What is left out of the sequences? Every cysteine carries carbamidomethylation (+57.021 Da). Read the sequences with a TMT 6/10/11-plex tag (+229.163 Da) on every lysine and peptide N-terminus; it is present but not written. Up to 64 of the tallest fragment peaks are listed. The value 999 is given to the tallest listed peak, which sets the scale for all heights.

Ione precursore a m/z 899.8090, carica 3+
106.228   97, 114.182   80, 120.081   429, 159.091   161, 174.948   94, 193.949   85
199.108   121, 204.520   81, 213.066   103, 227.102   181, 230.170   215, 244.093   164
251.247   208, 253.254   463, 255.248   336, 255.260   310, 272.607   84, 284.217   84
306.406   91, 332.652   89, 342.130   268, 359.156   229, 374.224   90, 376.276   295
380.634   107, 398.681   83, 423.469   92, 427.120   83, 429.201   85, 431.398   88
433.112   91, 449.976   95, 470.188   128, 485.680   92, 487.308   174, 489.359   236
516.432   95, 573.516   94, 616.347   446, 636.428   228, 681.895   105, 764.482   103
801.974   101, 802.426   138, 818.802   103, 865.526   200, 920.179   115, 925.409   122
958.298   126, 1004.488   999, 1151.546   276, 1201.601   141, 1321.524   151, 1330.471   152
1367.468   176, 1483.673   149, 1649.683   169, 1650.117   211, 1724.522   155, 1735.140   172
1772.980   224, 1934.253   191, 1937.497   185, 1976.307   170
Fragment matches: 376.276: y1 | 489.359: y2 | 636.428: y3 | 764.482: y4 | 865.526: y5 | 374.224: b2 | 487.308: b3 | 616.347: b4 | 802.426: b5 | 1004.488: b7 | 1151.546: b8 | 342.130: internal PED | 470.188: internal PEDQ | 120.081: immonium F | 159.091: immonium W | 230.170: cleaved tag
Candidates:
  SGLEWSDFVPEDQITQFLK [almost certain, 99%]
Mods: only the fixed ones | Chemical formula: C119[13C]8H191N25[15N]2O37 | Theoretical neutral mass: 2696.4103 Da | Mass error: -1.9 ppm | Share of listed intensity explained: 39% | Cleavages seen: 11 of 18 | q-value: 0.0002

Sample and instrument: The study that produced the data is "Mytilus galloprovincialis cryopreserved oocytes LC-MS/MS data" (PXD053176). Source species: Mytilus galloprovincialis. The digesting enzyme was trypsin. The spectra were recorded on LTQ Orbitrap Elite.